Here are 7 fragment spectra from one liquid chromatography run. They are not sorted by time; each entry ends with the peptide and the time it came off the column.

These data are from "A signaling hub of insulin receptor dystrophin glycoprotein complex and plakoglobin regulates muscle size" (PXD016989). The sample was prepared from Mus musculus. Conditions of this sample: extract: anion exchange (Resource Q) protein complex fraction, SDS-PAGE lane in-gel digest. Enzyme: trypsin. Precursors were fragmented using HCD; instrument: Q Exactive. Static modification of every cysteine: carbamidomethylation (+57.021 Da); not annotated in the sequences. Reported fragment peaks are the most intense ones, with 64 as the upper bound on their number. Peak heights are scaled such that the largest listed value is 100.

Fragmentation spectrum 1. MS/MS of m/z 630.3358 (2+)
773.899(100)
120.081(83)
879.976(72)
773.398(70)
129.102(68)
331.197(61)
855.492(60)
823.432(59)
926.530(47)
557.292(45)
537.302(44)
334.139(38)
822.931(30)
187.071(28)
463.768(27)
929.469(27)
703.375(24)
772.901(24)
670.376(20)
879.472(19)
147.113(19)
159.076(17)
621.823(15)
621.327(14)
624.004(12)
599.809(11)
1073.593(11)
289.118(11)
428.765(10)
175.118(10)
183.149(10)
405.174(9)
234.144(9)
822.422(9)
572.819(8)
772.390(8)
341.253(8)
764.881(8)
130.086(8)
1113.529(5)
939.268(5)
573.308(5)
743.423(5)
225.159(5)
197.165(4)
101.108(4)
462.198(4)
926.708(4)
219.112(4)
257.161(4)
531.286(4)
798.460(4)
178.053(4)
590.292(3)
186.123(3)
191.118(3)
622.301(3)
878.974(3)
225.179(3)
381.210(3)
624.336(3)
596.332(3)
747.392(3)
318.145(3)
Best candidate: DAFAGKLPEPSK
Conf.: 99%
What each peak is:
- 101.108: K immonium
- 120.081: F immonium
- 129.102: y1-18
- 130.086: y1-17
- 147.113: y1
- 159.076: a2
- 186.123: int GK
- 187.071: b2
- 191.118: int AF-28
- 219.112: int AF
- 234.144: y2
- 257.161: int AGK
- 331.197: y3
- 334.139: b3
- 405.174: b4
- 462.198: b5
- 463.768: y9(2+)
- 537.302: y10(2+)
- 557.292: y5
- 572.819: y11(2+)
- 590.292: b6
- 621.327: parent-18(2+)
- 621.823: parent-17(2+)
- 670.376: y6
- 703.375: b7
- 855.492: y8
- 926.530: y9
- 929.469: b9
- 1073.593: y10
RT (min): 42.8

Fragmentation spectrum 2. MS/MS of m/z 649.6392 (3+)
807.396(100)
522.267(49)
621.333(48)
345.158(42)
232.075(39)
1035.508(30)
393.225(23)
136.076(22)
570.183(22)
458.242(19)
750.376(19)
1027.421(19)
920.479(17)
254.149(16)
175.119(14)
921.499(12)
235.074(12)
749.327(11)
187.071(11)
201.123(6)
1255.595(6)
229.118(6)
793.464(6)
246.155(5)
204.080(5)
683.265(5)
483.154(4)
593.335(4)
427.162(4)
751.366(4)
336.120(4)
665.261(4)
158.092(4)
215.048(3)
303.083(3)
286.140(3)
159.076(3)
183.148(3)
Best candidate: ACLISM[+15.9949]GYDLGEVEFAR
Conf.: 99%
What each peak is:
- 136.076: Y immonium
- 158.092: y1-17
- 159.076: int GE-28
- 175.119: y1
- 187.071: int GE
- 201.123: int IS
- 204.080: a2
- 229.118: int DL
- 232.075: b2
- 235.074: int SM[+15.9949]
- 246.155: y2
- 286.140: int DLG
- 336.120: int GYD
- 345.158: b3
- 393.225: y3
- 458.242: b4
- 483.154: int M[+15.9949]GYD
- 522.267: y4
- 621.333: y5
- 749.327: b7
- 750.376: y6
- 807.396: y7
- 920.479: y8
- 1027.421: b9
- 1035.508: y9
- 1255.595: y11
RT (min): 67.0

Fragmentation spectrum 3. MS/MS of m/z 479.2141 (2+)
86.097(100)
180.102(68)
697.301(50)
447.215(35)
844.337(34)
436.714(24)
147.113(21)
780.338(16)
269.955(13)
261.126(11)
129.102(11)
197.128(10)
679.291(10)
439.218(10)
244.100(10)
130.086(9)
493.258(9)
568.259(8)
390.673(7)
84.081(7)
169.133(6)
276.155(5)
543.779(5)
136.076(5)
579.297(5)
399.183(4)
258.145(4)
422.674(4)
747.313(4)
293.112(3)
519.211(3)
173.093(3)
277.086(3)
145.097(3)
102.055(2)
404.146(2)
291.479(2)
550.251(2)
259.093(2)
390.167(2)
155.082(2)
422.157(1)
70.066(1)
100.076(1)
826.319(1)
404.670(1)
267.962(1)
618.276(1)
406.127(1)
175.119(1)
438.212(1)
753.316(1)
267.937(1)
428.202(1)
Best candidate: LM[+15.9949]EEYEK
Conf.: 99%
What each peak is:
- 84.081: K-17 immonium
- 86.097: L/I immonium
- 102.055: E immonium
- 129.102: y1-18
- 130.086: y1-17
- 136.076: Y immonium
- 147.113: y1
- 197.128: b2-64
- 258.145: y2-18
- 259.093: int EE
- 261.126: b2
- 276.155: y2
- 277.086: int M[+15.9949]E
- 293.112: int EY
- 390.167: b3
- 390.673: y6-64(2+)
- 404.146: int EEY-18
- 406.127: int M[+15.9949]EE
- 422.157: int EEY
- 422.674: y6(2+)
- 439.218: y3
- 447.215: parent-64(2+)
- 519.211: b4
- 550.251: y4-18
- 568.259: y4
- 618.276: b5-64
- 679.291: y5-18
- 697.301: y5
- 747.313: b6-64
- 780.338: y6-64
- 826.319: y6-18
- 844.337: y6
RT (min): 27.3

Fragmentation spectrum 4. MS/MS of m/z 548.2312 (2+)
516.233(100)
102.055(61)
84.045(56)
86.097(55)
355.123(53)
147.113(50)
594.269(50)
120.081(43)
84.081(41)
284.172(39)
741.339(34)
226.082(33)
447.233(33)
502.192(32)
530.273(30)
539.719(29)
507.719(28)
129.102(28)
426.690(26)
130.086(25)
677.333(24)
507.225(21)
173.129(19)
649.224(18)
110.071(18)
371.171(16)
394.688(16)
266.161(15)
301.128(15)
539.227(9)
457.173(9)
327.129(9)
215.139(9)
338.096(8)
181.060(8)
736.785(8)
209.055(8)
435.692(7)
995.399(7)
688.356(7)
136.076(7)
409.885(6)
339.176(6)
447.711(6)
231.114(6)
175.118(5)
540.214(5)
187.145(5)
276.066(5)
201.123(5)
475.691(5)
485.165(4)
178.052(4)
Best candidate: [-17.0265]-QNEFM[+15.9949]YHK
Conf.: 99%
What each peak is:
- 84.045: a1
- 84.081: K-17 immonium
- 102.055: E immonium
- 110.071: H immonium
- 120.081: F immonium
- 129.102: y1-18
- 130.086: y1-17
- 136.076: Y immonium
- 147.113: y1
- 209.055: b2-17
- 226.082: b2
- 266.161: y2-18
- 284.172: y2
- 301.128: int YH
- 327.129: a3
- 338.096: b3-17
- 339.176: y5-64(2+)
- 355.123: b3
- 371.171: y5(2+)
- 426.690: y6-18(2+)
- 435.692: y6(2+)
- 447.233: y3
- 485.165: b4-17
- 502.192: b4
- 516.233: parent-64(2+)
- 530.273: y4-64
- 539.227: parent-18(2+)
- 539.719: parent-17(2+)
- 594.269: y4
- 649.224: b5
- 741.339: y5
RT (min): 38.8

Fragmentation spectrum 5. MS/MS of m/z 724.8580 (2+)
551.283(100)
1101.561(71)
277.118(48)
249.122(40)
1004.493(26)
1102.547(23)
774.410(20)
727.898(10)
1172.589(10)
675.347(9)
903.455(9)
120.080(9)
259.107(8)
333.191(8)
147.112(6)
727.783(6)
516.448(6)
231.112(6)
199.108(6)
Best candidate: EFAPTEVNDIWK
Conf.: 99%
What each peak is:
- 120.080: F immonium
- 147.112: y1
- 199.108: int PT
- 249.122: a2
- 259.107: b2-18
- 277.118: b2
- 333.191: y2
- 551.283: y9(2+)
- 675.347: y5
- 774.410: y6
- 903.455: y7
- 1004.493: y8
- 1101.561: y9
- 1172.589: y10
RT (min): 63.2

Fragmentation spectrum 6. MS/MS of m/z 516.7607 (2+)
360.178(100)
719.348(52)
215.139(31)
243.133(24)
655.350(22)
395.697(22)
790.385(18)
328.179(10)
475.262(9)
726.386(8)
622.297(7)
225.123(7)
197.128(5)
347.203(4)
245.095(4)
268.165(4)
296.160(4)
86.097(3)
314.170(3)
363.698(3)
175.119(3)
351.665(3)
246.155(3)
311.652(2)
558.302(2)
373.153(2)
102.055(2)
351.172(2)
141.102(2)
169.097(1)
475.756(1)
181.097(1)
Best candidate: ELAPM[+15.9949]QTAR
Conf.: 99%
What each peak is:
- 86.097: L/I immonium
- 102.055: a1
- 141.102: int AP-28
- 169.097: int AP
- 175.119: y1
- 215.139: a2
- 225.123: b2-18
- 243.133: b2
- 245.095: int PM[+15.9949]
- 246.155: y2
- 296.160: b3-18
- 311.652: y5(2+)
- 314.170: b3
- 328.179: y6-64(2+)
- 347.203: y3
- 351.172: y6-18(2+)
- 351.665: y6-17(2+)
- 360.178: y6(2+)
- 363.698: y7-64(2+)
- 373.153: int PM[+15.9949]Q
- 395.697: y7(2+)
- 475.262: y4
- 558.302: y5-64
- 622.297: y5
- 655.350: y6-64
- 719.348: y6
- 726.386: y7-64
- 790.385: y7
RT (min): 25.8

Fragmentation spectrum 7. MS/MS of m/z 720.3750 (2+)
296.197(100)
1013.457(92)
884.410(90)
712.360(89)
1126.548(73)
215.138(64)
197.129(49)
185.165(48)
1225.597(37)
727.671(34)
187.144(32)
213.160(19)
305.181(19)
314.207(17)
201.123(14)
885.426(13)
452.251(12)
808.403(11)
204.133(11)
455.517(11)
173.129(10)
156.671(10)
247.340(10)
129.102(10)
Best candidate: LTVLEGDPYFTGK
Conf.: 99%
What each peak is:
- 129.102: y1-18
- 173.129: int TV-28
- 185.165: int VL-28
- 187.144: a2
- 197.129: b2-18
- 201.123: int TV
- 204.133: y2
- 213.160: int VL
- 215.138: b2
- 296.197: b3-18
- 305.181: y3
- 314.207: b3
- 452.251: y4
- 712.360: y6
- 884.410: y8
- 1013.457: y9
- 1126.548: y10
- 1225.597: y11
RT (min): 61.1